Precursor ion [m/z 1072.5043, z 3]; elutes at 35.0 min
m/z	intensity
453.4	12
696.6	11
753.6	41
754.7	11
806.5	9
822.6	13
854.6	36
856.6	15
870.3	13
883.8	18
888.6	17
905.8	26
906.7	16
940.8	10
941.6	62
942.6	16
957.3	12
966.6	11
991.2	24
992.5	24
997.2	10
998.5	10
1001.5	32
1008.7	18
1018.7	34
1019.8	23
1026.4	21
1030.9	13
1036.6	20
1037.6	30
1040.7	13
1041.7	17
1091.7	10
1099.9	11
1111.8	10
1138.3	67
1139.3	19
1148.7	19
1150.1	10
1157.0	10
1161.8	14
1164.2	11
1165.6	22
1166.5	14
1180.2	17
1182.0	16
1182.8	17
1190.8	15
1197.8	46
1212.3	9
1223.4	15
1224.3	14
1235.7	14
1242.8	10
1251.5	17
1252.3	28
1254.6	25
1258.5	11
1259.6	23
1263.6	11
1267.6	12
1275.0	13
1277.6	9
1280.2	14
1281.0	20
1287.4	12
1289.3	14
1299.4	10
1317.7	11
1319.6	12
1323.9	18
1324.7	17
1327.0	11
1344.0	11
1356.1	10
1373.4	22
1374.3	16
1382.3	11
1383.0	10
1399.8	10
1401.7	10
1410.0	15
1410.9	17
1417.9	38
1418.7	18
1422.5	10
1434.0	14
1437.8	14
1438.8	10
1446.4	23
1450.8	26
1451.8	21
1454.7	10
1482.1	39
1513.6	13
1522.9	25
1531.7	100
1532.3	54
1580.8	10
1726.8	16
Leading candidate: FNVGEDC(+57.02)PVFDGLFEFC(+57.02)QLSTGGSVAGAVK(+8.01)
Confidence in the match: 99%
Chemical formula: C136[13C]6H211N33[15N]2O46S2
Calculated mass: 3214.4831 Da
Bond coverage: 17 of 29
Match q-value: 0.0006
Protein match: Histone deacetylase 2 (Hdac2, P70288)
Location: 95-124
Protein's organism: Mus musculus
Stretches of unproven order: F1-G4, E5-C7, P8-V9, D11-L13, F14-E15, F16-C17, Q18-L19, S24-V25
Assignments: [(453.4, "y5"), (696.6, "y8"), (753.6, "y9"), (854.6, "y10"), (941.6, "y11"), (1182.8, "y13"), (883.8, "y17 2+"), (1026.4, "y20 2+"), (1099.9, "y21 2+"), (1197.8, "y23 2+"), (1399.8, "y26 2+"), (1018.7, "b9"), (1165.6, "b10"), (1450.8, "b13"), (1726.8, "b15"), (1138.3, "b19 2+"), (1289.3, "b23 2+"), (1382.3, "b25 2+"), (1417.9, "b26 2+"), (1446.4, "b27 2+"), (1482.1, "b28 2+"), (1531.7, "b29 2+"), (1001.5, "b9-NH3"), (1263.6, "b11-NH3"), (1319.6, "b12-H2O"), (1580.8, "b14-NH3"), (1008.7, "b17-H2O 2+"), (1373.4, "b25-H2O 2+"), (754.7, "y9 isotope"), (942.6, "y11 isotope"), (1019.8, "b9 isotope"), (1166.5, "b10 isotope"), (1451.8, "b13 isotope")]

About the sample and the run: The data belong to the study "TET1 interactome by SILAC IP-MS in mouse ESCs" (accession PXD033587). The origin of the sample is Mus musculus. The enzyme used for digestion was trypsin. The instrument was LTQ Orbitrap Velos, and the fragmentation method was CID. Fragment tolerance: 0.5 m/z.